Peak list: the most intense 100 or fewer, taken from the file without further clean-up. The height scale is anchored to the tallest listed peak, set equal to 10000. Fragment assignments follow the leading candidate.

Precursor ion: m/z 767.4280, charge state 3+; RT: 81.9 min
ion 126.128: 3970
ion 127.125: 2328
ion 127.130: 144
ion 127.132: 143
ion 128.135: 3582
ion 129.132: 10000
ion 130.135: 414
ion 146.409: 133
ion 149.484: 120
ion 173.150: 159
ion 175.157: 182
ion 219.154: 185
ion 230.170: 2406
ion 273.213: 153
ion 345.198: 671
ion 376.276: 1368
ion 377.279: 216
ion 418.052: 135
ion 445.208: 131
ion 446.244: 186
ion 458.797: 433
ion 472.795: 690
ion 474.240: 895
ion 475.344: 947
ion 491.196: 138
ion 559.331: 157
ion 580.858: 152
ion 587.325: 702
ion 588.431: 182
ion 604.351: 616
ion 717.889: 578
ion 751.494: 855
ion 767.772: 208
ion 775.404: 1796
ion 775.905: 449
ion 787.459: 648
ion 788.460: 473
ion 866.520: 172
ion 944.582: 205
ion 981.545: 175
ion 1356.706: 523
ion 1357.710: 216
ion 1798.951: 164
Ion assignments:
376.276  y1 +K[TMT6plex]
475.344  y2 +V
588.431  y3 +L
751.494  y4 +Y
866.520  y5 +D
981.545  y6 +D
1356.706  y9 +PFM
345.198  b1 +[TMT6plex]-D
474.240  b2 +E
587.325  b3 +L
944.582  b4 +K[TMT6plex]
472.795  b4^2
717.889  b8^2
775.404  b9^2 +D
446.244  a2
559.331  a3
491.196  internal PFMD
230.170  whole tag
126.128  reporter
127.125  reporter
127.130  reporter
127.132  reporter
128.135  reporter
129.132  reporter
130.135  reporter
377.279  y1+i
775.905  b9^2+i
1357.710  y9+i
Candidate peptides: {"[TMT6plex]-DELK[TMT6plex]PFMDDYLVK[TMT6plex]": "99%"}
Mods: a TMT 6/10/11-plex tag on the N-terminus, a TMT 6/10/11-plex tag on K4 and a TMT 6/10/11-plex tag on K13 | Theoretical neutral mass: 2299.2742 Da | Backbone bonds with an ion: 10 of 12 | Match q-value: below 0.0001 | Protein match: Apolipoprotein A-Ib (apoa1b, A0A0R4IKF0) | Species: Danio rerio | Order taken from the database: P5-M7

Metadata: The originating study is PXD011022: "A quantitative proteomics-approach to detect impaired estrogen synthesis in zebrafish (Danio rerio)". The biological source of the sample is Danio rerio. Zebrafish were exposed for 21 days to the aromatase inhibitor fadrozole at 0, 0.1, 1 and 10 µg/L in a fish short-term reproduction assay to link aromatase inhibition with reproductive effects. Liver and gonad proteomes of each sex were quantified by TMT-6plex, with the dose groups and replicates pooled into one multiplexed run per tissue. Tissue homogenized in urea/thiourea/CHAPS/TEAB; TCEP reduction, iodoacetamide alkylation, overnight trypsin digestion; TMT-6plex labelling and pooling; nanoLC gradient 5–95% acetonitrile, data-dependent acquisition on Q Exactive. The sample: material: testis; time: 21 days exposure. Digestion was done with trypsin. The instrument in this experiment was Q Exactive.